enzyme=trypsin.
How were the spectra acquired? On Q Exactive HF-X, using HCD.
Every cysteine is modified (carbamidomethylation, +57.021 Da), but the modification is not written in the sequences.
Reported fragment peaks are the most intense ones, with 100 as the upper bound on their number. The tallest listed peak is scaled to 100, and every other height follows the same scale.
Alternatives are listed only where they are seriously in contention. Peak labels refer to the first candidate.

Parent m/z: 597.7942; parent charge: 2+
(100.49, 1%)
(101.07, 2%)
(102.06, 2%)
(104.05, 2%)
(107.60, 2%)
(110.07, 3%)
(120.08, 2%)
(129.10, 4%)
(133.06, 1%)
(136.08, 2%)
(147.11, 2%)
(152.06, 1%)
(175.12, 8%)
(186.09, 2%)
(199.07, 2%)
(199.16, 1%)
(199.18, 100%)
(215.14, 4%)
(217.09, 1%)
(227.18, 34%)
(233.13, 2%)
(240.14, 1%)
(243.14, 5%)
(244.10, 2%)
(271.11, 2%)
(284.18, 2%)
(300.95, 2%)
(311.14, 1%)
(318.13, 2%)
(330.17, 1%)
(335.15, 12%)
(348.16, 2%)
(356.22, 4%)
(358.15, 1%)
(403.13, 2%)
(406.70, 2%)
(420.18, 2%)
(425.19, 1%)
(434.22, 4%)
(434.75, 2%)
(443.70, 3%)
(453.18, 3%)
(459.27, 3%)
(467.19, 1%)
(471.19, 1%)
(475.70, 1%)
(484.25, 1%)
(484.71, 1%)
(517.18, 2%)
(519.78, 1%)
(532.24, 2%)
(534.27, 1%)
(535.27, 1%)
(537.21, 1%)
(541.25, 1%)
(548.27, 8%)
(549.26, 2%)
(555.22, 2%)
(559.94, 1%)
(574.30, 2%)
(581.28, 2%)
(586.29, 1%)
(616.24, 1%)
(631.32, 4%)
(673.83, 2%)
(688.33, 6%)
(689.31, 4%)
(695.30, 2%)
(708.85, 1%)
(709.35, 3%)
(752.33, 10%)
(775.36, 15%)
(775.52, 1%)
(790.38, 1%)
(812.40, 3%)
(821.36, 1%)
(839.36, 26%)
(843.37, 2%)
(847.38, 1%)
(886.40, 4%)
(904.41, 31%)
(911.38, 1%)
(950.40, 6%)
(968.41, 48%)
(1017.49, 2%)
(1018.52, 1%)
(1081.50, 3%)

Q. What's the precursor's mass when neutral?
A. Take the m/z, subtract 1.00728, multiply what remains by 2, and you get 1193.574 Da.

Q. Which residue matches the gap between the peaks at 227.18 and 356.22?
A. The step is 129.04; glutamate (E) has residue mass 129.04 and matches it.

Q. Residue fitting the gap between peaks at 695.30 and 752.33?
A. That is a gap of 57.03, so it matches glycine (G) (residue mass 57.02).

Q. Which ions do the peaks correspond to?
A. {"175.12": "y1", "335.15": "y2", "434.22": "y3", "548.27": "y4", "695.30": "y5", "348.16": "y5++", "752.33": "y6", "839.36": "y7", "420.18": "y7++", "968.41": "y8", "484.71": "y8++", "1081.50": "y9", "541.25": "y9++", "227.18": "b2", "356.22": "b3", "318.13": "y2-NH3", "688.33": "y6-CH4SO", "775.36": "y7-CH4SO", "821.36": "y7-H2O", "904.41": "y8-CH4SO", "950.40": "y8-H2O", "475.70": "y8-H2O++", "1017.49": "y9-CH4SO", "532.24": "y9-H2O++", "199.18": "a2", "199.07": "internal-ES-H2O", "215.14": "internal-IE-CO", "217.09": "internal-ES", "243.14": "internal-IE", "330.17": "internal-IES", "102.06": "E immonium", "104.05": "M immonium"}

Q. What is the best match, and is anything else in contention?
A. LIESGM(+15.99)NVCR
Confidence: near certain, 99%